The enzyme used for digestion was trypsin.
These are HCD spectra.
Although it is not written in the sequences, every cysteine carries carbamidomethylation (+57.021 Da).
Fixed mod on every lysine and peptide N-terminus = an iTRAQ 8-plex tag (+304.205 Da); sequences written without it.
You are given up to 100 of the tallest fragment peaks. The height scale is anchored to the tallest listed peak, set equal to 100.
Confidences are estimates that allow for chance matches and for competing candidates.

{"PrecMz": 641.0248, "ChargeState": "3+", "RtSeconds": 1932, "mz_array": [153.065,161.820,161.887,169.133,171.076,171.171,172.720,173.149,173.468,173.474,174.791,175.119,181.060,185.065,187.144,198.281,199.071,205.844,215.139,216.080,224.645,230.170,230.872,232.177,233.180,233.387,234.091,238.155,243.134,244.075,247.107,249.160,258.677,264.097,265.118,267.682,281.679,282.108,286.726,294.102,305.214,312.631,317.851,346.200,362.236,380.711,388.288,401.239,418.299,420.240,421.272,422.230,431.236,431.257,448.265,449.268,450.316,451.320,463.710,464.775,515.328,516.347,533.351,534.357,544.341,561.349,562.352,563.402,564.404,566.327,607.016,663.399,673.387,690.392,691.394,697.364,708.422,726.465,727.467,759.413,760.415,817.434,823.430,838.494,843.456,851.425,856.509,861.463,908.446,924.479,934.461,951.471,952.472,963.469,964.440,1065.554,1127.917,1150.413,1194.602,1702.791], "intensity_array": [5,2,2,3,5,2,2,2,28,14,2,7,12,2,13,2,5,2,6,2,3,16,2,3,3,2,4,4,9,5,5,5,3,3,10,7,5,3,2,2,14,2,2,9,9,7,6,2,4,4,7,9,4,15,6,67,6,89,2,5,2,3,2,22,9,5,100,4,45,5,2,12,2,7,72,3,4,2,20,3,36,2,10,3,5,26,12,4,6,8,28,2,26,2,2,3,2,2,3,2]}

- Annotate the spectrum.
  451.320 y1, 564.404 y2, 727.467 y3, 856.509 y4, 362.236 b1, 449.268 b2, 562.352 b3, 691.394 b4, 851.425 b5, 952.472 b6, 1065.554 b7, 1194.602 b8, 838.494 y4-H2O, 431.257 b2-H2O, 544.341 b3-H2O, 673.387 b4-H2O, 934.461 b6-H2O, 421.272 a2, 534.357 a3, 663.399 a4, 823.430 a5, 924.479 a6, 187.144 internal-TI-CO, 215.139 internal-TI, 243.134 internal-IE, 305.214 whole tag

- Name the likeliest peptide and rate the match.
  GSIECTIEYLK
Probability: 99%

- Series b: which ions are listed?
  b1, b2, b3, b4, b5, b6, b7 and b8.

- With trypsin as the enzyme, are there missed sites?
  The peptide contains none.